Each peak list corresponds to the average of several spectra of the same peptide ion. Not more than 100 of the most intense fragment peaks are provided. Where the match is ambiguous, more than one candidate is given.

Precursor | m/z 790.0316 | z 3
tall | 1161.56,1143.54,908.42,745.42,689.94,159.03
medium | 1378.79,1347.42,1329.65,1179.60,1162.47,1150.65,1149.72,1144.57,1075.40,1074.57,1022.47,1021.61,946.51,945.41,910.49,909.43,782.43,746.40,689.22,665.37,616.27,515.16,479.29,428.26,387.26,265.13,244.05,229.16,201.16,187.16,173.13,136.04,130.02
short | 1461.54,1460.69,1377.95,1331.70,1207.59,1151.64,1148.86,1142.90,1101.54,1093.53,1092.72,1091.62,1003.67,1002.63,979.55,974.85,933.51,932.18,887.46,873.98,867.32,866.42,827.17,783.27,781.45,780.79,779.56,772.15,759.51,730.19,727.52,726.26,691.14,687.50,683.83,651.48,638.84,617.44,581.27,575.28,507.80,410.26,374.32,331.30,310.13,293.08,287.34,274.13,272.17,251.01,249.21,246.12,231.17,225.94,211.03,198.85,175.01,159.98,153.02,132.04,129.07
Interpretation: DLIHGMDYESWLYETSPSPK
Conf.: 0.99
Other contenders: none in contention
Modified residues: none; Theoretical neutral mass: 2367.0729 Da; Explained intensity: 64%; Backbone bonds with an ion: 13 of 19; Taxon: Escherichia coli
Ions assigned: 129.07 y_1-H2O+; 130.02 y_1-NH3+; 136.04 imm(Y); 159.03 imm(W); 201.16 a_2+; 211.03 b_2-H2O+; 229.16 b_2+; 244.05 y_2+; 331.30 y_3+; 410.26 y_4-H2O+; 428.26 y_4+; 479.29 b_4+; 515.16 y_5+; 581.27 b_10++; 616.27 y_6+; 617.44 y_6+ M+1; 665.37 b_11-H2O++; 745.42 y_7+; 746.40 y_7+ M+1; 782.43 b_7+; 783.27 b_7+ M+1; 908.42 y_8+; 909.43 y_8+ M+1; 945.41 b_8+ or y_16++; 1021.61 y_9+; 1022.47 y_9+ M+1; 1074.57 b_9+; 1075.40 b_9+ M+1; 1143.54 b_10-H2O+; 1144.57 b_10-H2O+ M+1; 1161.56 b_10+; 1162.47 b_10+ M+1; 1207.59 y_10+; 1329.65 b_11-H2O+; 1347.42 b_11+; 1460.69 b_12+; 1461.54 b_12+ M+1

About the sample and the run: Biological source: Escherichia coli. Fragmentation method: HCD. Fragments were measured at unit resolution, so match them within 0.5 m/z.